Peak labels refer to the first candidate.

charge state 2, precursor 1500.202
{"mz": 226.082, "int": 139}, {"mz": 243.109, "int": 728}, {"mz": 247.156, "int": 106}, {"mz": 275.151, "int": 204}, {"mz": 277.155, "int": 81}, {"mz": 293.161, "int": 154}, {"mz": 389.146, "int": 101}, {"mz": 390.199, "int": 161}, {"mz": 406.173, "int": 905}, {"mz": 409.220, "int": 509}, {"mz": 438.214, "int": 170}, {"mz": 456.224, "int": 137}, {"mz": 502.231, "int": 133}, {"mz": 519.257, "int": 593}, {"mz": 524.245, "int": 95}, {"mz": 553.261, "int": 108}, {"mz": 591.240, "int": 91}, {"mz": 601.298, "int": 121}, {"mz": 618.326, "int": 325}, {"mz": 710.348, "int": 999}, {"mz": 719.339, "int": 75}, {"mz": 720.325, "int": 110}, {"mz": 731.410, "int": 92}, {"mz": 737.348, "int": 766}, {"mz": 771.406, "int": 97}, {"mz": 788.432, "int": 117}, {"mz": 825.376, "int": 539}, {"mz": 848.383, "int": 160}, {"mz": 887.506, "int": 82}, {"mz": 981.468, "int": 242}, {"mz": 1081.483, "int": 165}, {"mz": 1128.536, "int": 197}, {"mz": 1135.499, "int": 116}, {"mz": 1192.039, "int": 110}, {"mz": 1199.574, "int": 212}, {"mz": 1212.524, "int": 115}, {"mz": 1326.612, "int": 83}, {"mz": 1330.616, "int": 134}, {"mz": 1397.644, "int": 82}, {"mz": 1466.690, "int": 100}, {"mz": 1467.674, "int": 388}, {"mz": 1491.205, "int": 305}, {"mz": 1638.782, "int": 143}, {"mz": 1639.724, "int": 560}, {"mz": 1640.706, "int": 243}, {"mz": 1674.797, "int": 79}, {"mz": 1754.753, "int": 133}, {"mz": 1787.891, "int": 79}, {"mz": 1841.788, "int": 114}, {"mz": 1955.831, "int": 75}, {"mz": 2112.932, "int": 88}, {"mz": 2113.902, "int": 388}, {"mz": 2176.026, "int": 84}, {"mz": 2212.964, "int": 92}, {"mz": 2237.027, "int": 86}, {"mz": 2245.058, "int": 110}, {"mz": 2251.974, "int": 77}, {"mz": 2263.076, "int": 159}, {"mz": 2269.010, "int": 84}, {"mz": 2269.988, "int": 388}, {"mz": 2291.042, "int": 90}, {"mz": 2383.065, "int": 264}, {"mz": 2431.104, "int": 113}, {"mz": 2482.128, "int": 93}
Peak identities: -
Candidate: no confident match
Observed mass: 2998.389 Da

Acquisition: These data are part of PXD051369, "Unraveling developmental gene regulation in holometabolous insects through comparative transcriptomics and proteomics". The sample was prepared from Bombyx mori. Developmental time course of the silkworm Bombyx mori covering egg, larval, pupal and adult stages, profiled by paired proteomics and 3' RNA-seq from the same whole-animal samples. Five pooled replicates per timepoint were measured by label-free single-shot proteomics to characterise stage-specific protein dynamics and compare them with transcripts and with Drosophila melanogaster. The sample: material: whole animal; time: egg, freshly laid (white); stage: egg. The enzyme used for digestion was trypsin. Data were collected with HCD fragmentation on Orbitrap Exploris 480.